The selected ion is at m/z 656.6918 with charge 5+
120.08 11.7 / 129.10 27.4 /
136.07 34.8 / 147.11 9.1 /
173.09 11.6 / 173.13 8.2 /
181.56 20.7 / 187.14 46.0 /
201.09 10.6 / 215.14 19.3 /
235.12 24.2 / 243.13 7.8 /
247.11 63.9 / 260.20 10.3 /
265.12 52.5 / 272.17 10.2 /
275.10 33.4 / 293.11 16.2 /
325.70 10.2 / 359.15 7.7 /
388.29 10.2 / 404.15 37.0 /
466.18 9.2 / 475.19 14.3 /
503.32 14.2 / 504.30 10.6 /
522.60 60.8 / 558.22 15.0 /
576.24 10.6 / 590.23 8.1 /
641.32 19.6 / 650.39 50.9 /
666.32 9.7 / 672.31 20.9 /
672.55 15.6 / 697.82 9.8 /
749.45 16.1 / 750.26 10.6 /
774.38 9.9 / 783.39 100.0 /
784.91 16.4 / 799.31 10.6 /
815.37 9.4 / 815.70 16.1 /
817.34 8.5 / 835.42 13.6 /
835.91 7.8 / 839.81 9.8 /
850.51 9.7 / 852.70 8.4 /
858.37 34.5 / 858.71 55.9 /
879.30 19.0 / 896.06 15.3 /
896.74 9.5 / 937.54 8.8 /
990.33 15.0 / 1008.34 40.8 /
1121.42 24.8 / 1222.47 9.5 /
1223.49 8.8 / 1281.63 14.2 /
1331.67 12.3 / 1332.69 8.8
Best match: EYEATLEEC(cam)C(cam)AKDDPHAC(cam)YSTVFDKLK (prob. 0.99)
Formula: C140H211N35O50S3
Cleavages seen: 14 of 26
Protein: Albumin (ALB, P02769)
Neutral mass: 3278.423 Da
Order taken from the database: E1-Y2, E3-T5, E8-D14, P15-H16, A17-Y19
Peak identities:
ion	m/z
y1	147.11
y2	260.20
y3	388.29
y4	503.32
y5	650.39
y5++	325.70
y6	749.45
y7	850.51
y8	937.54
y11	1331.67
y13++	783.39
y13+++	522.60
y20+++	815.37
y21+++	858.37
y22+++	896.06
b2	293.11
y1-H2O	129.10
y13-H2O++	774.38
b2-H2O	275.10
b3-H2O	404.15
b4-H2O	475.19
b5-H2O	576.24
a2	265.12
AT internal	173.09
TL-CO internal	187.14
EA internal	201.09
TL internal	215.14
PH internal	235.12
LE internal	243.13
immonium F	120.08
immonium Y	136.07
y20+++ iso1	815.70

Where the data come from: The material is from Homo sapiens. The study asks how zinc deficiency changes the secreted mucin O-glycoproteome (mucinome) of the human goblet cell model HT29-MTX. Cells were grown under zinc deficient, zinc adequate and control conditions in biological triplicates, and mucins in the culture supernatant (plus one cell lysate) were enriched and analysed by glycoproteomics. The protease here was trypsin. MS/MS on Orbitrap Eclipse, fragmentation by HCD.